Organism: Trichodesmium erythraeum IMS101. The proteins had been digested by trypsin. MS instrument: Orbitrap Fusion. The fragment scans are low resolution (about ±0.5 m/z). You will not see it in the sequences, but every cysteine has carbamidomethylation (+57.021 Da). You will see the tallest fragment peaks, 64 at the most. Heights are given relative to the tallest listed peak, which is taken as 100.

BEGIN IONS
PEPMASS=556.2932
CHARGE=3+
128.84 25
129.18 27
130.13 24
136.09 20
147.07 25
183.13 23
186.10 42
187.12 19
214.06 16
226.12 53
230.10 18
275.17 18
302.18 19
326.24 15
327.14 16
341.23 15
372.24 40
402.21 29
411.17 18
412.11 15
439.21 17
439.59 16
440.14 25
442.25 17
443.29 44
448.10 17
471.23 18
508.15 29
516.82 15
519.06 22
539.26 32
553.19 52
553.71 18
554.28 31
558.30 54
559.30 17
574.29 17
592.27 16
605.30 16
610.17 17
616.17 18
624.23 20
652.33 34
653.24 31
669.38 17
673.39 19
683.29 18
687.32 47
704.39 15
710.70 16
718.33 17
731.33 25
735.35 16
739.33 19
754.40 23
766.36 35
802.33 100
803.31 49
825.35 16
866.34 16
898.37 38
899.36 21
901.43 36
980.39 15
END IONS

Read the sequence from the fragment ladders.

In neutral form, the 3+ precursor at m/z 556.2932 has a mass of 1665.858 Da.

y series, C-terminal residue first, counted from water plus a proton (19.018):
y1 147.07: +128.05 = K/Q
y2 275.17: +128.10 = K/Q
y3 372.24: +97.07 = P
y4 443.29: +71.05 = A
y5 558.30: +115.01 = D
y6 687.32: +129.02 = E
y7 802.33: +115.01 = D
y8 901.43: +99.10 = V
End of the y ladder to MH+: 765.44 = a gap that this step does not resolve

b-ion series, N-terminus onward, starting at 1.007 (a proton):
b? 439.21: +438.20 = a gap that this step does not resolve
b? 553.19: +113.98 = N
b? 652.33: +99.14 = V
b? 766.36: +114.03 = N
b? 980.39: +214.03 = a gap that may be D + V, or L/I + T (this step gives no order)

That gives (438.20 Da)NVNVDEDAP(K/Q)(K/Q); these steps do not settle the rest.

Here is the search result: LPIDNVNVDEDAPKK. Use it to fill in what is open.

LPID accounts for the 438.20 gap (calc. 438.248).
Peptide mass: 1665.857 Da (calculated).

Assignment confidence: 0.99
Ion assignments: y1 = 147.07 | a2 = 183.13 | y2 = 275.17 | y3 = 372.24 | b4 = 439.21 | y4 = 443.29 | y9 2+ = 508.15 | b5 = 553.19 | y5 = 558.30 | y5 iso1 = 559.30 | b6 = 652.33 | y6 = 687.32 | b7 = 766.36 | y7 = 802.33 | y7 iso1 = 803.31 | y8 = 901.43 | b9 = 980.39